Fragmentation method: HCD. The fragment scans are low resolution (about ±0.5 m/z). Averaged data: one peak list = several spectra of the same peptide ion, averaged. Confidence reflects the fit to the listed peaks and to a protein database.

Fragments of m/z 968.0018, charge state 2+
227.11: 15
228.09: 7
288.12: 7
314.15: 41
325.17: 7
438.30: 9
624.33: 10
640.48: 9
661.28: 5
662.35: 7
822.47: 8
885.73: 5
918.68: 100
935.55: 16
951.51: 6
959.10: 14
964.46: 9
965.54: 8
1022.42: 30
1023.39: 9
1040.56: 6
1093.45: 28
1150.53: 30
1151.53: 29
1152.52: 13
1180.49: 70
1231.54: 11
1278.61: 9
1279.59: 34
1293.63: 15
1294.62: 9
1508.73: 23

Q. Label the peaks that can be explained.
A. 288.12 = y2 +LR; 661.28 = y6; 935.55 = y8 +NC[Carbamidomethyl]; 1022.42 = y9 +S; 1093.45 = y10 +A; 1180.49 = y11 +S; 1279.59 = y12 +V; 640.48 = y12^2; 1508.73 = y14 +QT; 314.15 = b3 +SIL; 959.10 = prec-18^2; 1023.39 = y9 M+1

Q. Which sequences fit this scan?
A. SILIQTVSASNC[Carbamidomethyl]TQGSLR (secure)